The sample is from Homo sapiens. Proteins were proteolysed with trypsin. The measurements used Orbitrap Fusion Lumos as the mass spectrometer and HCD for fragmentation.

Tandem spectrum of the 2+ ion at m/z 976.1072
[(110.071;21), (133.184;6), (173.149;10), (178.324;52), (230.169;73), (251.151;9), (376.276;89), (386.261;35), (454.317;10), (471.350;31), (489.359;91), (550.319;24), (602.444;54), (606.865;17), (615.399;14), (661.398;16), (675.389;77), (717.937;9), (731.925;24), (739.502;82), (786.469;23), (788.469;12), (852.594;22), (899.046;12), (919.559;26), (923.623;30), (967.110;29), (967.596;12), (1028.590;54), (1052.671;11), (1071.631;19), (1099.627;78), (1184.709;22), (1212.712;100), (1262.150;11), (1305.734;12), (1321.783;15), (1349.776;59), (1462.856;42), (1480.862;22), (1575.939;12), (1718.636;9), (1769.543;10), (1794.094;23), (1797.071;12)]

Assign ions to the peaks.
y1 +K[TMT6plex] 376.28 | y2 +I 489.36 | y3 +I 602.44 | y4 +H 739.50 | y5 +I 852.59 | y6 +A 923.62 | y7 +E 1052.67 | y12 1480.86 | y13 2+ +K[TMT6plex] 919.56 | b2 +LK[TMT6plex] 471.35 | b4 +GS 615.40 | b6 +GN 786.47 | b8 +LE 1028.59 | b9 +A 1099.63 | b9 2+ 550.32 | b10 +I 1212.71 | b10 2+ 606.87 | b11 +H 1349.78 | b11 2+ 675.39 | b12 +I 1462.86 | b12 2+ 731.93 | b13 +I 1575.94 | b13 2+ 788.47 | b2-NH3 454.32 | a9 1071.63 | a11 1321.78 | precursor-H2O 2+ 967.11 | precursor-NH3 2+ 967.60 | internal IH 251.15 | H immonium 110.07 | intact tag 230.17

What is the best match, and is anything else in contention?
LK[TMT6plex]GSGNLEAIHIIK[TMT6plex]
Match confidence: confident

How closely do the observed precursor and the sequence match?
Against the calculated m/z of 976.1089, the error is -1.7 ppm.

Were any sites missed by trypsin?
Yes, 1: after K2.

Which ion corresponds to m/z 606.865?
What appears at m/z 606.865 is b10 2+, namely the first 10 residues (LKGSGNLEAI), charge 2+.